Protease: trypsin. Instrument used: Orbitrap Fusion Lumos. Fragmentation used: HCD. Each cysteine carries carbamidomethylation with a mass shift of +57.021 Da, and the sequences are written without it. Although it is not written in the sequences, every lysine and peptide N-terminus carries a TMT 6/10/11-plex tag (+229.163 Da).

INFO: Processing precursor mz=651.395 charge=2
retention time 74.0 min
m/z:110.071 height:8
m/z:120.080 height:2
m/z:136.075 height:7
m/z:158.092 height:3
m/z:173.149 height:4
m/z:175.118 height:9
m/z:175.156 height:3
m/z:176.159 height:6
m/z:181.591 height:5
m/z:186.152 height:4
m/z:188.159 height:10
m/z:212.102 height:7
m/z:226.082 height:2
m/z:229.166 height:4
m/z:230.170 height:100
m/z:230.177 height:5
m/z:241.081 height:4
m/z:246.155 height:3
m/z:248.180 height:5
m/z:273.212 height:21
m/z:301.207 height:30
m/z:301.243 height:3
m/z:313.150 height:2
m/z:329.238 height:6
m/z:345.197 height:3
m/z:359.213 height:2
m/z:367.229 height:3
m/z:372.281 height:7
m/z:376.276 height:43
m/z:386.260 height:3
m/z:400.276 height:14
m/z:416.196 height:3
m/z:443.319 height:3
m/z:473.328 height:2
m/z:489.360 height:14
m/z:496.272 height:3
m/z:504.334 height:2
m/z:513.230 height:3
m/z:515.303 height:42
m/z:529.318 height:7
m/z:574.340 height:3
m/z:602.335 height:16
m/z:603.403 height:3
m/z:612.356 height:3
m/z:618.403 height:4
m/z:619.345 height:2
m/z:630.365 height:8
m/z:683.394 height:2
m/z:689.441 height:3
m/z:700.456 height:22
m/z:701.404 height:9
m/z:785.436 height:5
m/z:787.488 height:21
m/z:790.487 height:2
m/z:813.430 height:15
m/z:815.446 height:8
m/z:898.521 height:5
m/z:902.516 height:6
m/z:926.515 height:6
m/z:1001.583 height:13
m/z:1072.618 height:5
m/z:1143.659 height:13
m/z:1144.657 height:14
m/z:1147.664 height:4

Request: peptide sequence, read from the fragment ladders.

Charge 2+ and m/z 651.395 put the neutral mass of the precursor at 1300.775 Da.

Beginning at water plus a proton (19.018), read the y ions from the C-terminus:
y1 376.276: +357.258 = K(+229.16)
y2 489.360: +113.084 = L/I
y3 603.403: +114.043 = N
y4 700.456: +97.053 = P
y5 787.488: +87.032 = S
y6 902.516: +115.028 = D
y7 1001.583: +99.067 = V
From the last y ion to the whole peptide (MH+): 300.20 = A with the terminal +229.16

b series read N-terminus first; origin at a proton (1.007):
b1 301.207: +300.200 = A with the terminal +229.16
b2 400.276: +99.069 = V
b3 515.303: +115.027 = D
b4 602.335: +87.032 = S
b6 813.430: +211.095 = perhaps N + P (order unknown)
b7 926.515: +113.085 = L/I
From: last b ion; to: whole peptide (MH+ - H2O); difference: 357.26 = K(+229.16)

Result: AVDSPNIK, 1300.776 Da (calculated). These steps cannot tell L from I.

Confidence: 99%
Annotation:
376.28	y(1)
489.36	y(2)
603.40	y(3)
700.46	y(4)
787.49	y(5)
902.52	y(6)
1001.58	y(7)
301.21	b(1)
400.28	b(2)
515.30	b(3)
602.34	b(4)
813.43	b(6)
926.52	b(7)
273.21	a(1)
372.28	a(2)
574.34	a(4)
785.44	a(6)
898.52	a(7)
212.10	internal-PN
230.17	cleaved tag